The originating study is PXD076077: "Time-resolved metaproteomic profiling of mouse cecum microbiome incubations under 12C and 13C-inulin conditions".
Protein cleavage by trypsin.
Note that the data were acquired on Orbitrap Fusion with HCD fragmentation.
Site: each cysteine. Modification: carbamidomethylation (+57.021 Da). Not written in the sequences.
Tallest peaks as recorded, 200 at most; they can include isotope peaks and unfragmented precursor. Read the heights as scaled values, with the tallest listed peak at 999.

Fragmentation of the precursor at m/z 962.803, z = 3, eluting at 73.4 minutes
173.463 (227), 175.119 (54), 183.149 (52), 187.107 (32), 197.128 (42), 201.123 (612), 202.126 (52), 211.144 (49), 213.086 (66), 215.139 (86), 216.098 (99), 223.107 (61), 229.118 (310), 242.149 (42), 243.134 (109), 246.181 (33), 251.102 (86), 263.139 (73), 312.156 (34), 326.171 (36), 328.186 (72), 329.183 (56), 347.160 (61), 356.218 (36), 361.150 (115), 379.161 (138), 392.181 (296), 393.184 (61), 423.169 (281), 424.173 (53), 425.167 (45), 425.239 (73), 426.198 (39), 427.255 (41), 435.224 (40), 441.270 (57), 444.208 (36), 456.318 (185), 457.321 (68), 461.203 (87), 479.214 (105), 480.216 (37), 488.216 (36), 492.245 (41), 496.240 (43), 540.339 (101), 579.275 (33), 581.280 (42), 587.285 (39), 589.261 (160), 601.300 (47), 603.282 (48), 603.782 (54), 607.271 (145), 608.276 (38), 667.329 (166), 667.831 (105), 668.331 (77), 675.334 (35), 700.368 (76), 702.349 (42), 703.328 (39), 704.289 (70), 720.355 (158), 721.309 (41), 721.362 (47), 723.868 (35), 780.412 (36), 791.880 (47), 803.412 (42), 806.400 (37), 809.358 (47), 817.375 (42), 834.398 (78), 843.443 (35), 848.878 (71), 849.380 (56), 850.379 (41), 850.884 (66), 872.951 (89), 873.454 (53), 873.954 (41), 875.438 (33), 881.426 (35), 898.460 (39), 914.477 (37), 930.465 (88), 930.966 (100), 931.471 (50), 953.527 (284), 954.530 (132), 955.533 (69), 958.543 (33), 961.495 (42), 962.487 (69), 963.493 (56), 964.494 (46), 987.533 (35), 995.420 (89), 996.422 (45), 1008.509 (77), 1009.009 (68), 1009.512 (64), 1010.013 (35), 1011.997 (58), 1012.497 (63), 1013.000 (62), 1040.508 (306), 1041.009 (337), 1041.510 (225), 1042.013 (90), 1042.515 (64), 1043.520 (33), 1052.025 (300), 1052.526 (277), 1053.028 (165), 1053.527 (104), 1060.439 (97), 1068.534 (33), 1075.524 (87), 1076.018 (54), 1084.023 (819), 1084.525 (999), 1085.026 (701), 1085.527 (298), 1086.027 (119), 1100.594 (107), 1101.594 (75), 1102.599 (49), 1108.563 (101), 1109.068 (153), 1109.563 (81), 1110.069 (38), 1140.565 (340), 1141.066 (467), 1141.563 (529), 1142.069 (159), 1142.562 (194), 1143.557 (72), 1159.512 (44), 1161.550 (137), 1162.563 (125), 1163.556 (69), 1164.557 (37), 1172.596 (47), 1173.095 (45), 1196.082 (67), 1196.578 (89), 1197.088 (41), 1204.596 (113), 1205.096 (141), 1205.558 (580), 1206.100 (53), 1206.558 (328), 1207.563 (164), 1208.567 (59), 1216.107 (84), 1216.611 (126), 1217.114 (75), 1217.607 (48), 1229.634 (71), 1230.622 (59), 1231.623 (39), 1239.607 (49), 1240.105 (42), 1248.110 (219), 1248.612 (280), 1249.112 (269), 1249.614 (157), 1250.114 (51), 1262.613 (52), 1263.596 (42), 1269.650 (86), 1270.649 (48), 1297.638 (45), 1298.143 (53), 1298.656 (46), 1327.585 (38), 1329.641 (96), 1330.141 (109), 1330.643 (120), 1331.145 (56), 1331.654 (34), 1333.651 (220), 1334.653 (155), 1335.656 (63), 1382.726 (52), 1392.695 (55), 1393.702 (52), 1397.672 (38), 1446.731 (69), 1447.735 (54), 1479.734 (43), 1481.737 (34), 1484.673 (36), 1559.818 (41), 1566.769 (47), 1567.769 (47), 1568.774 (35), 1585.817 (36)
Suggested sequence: DIYSQISGYDNALIKPLGETGSGQGM(ox)R
Match confidence: 99%
Formula: C123H196N34O44S; Monoisotopic mass: 2885.3865 Da; Matched intensity: 72%; Bond coverage: 16 of 26; Order not fixed by the main ion series: D1-I2, N11-A12, P16-L17, G18-E19, T20-M26
Assigned peaks: 175.119 [y1], 183.149 [PL-CO internal], 201.123 [a2], 202.126 [a2 13C], 211.144 [PL internal], 216.098 [SQ internal], 223.107 [YS-CO internal], 229.118 [b2], 242.149 [QI internal], 251.102 [YS internal], 329.183 [SQI internal], 361.150 [YSQ-H2O internal], 379.161 [YSQ internal], 392.181 [b3], 393.184 [b3 13C], 461.203 [b4-H2O], 479.214 [b4], 480.216 [b4 13C], 492.245 [IYSQ internal], 579.275 [a5], 587.285 [y6-CH4SO], 589.261 [b5-H2O], 603.282 [y12++], 603.782 [y12++ 13C], 607.271 [b5], 608.276 [b5 13C], 667.329 [y13++], 667.831 [y13++ 13C], 668.331 [y13++ 13C2], 702.349 [b6-H2O], 703.328 [b6-NH3], 720.355 [b6], 721.362 [b6 13C], 723.868 [y14++], 780.412 [y15++], 809.358 [y8], 872.951 [y17++], 873.454 [y17++ 13C], 873.954 [y17++ 13C2], 930.465 [y18++], 930.966 [y18++ 13C], 931.471 [y18++ 13C2], 995.420 [y10], 996.422 [y10 13C], 1008.509 [y20-CH4SO++], 1009.009 [y20-CH4SO++ 13C], 1009.512 [y20-CH4SO++ 13C2], 1010.013 [y20-CH4SO++ 13C3], 1011.997 [y19++], 1012.497 [y19++ 13C], 1013.000 [y19++ 13C2], 1040.508 [y20++], 1041.009 [y20++ 13C], 1041.510 [y20++ 13C2], 1042.013 [y20++ 13C3], 1052.025 [y21-CH4SO++], 1052.526 [y21-CH4SO++ 13C], 1053.028 [y21-CH4SO++ 13C2], 1053.527 [y21-CH4SO++ 13C3], 1084.023 [y21++], 1084.525 [y21++ 13C], 1085.026 [y21++ 13C2], 1085.527 [y21++ 13C3], 1108.563 [y22-CH4SO++], 1109.068 [y22-CH4SO++ 13C], 1109.563 [y22-CH4SO++ 13C2], 1110.069 [y22-CH4SO++ 13C3], 1140.565 [y22++], 1141.066 [y22++ 13C], 1141.563 [y12-CH4SO], 1142.562 [y12-CH4SO 13C], 1143.557 [y12-CH4SO 13C2], 1172.596 [y23-CH4SO++], 1173.095 [y23-CH4SO++ 13C], 1196.082 [y23-NH3++], 1196.578 [y23-NH3++ 13C], 1197.088 [y23-NH3++ 13C2], 1204.596 [y23++], 1205.096 [y23++ 13C], 1205.558 [y12], 1206.558 [y12 13C], 1207.563 [y12 13C2], 1208.567 [y12 13C3], 1216.107 [y24-CH4SO++], 1216.611 [y24-CH4SO++ 13C], 1217.114 [y24-CH4SO++ 13C2], 1217.607 [y24-CH4SO++ 13C3], 1239.607 [y24-NH3++], 1240.105 [y24-NH3++ 13C], 1248.110 [y24++], 1248.612 [y24++ 13C], 1249.112 [y24++ 13C2], 1249.614 [y24++ 13C3], 1269.650 [y13-CH4SO], 1270.649 [y13-CH4SO 13C], 1297.638 [y25-CH4SO++], 1298.143 [y25-CH4SO++ 13C], 1298.656 [y25-CH4SO++ 13C2], 1327.585 [b12], 1329.641 [y25++], 1330.141 [y25++ 13C], 1330.643 [y25++ 13C2], 1331.145 [y25++ 13C3], 1333.651 [y13], 1334.653 [y13 13C], 1335.656 [y13 13C2], 1446.731 [y14], 1447.735 [y14 13C], 1559.818 [y15]
Probable co-eluting peptide: EVPDPDLVGMFYDDANK (2+, m/z 962.94): 326.171 [b3], 1060.439 [y9], 1159.512 [y10], 1484.673 [y13]